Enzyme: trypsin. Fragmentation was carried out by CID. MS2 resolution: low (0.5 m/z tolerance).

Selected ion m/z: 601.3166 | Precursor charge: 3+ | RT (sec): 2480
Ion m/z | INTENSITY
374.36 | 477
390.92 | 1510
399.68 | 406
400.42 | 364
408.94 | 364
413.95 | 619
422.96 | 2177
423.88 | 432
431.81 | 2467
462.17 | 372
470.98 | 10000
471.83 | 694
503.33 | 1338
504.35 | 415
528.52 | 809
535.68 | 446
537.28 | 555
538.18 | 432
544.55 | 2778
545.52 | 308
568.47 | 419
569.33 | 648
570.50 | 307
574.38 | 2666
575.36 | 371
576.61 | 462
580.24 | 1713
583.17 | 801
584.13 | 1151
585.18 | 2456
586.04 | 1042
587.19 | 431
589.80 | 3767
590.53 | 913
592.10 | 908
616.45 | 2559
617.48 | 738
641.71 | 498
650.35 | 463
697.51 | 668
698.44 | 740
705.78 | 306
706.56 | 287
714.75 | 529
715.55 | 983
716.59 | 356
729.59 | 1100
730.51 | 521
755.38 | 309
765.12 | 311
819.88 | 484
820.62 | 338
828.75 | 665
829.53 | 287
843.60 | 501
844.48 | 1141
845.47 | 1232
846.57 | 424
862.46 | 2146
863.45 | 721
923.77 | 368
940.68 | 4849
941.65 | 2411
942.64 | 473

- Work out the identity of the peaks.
  m/z 374.36: y3 +VQK
m/z 503.33: y4 +E
m/z 616.45: y5 +I
m/z 729.59: y6 +L
m/z 843.60: y7 +N
m/z 940.68: y8 +P
m/z 470.98: y8²⁺
m/z 544.55: y9²⁺ +M(ox)
m/z 862.46: b7
m/z 431.81: b7²⁺
m/z 844.48: b7-H2O
m/z 528.52: b9-H2O²⁺
m/z 504.35: y4+i
m/z 617.48: y5+i
m/z 730.51: y6+i
m/z 863.45: b7+i
m/z 941.65: y8+i

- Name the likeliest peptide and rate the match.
  QKDTLEM(ox)PNLIEVQK (prob. 99%)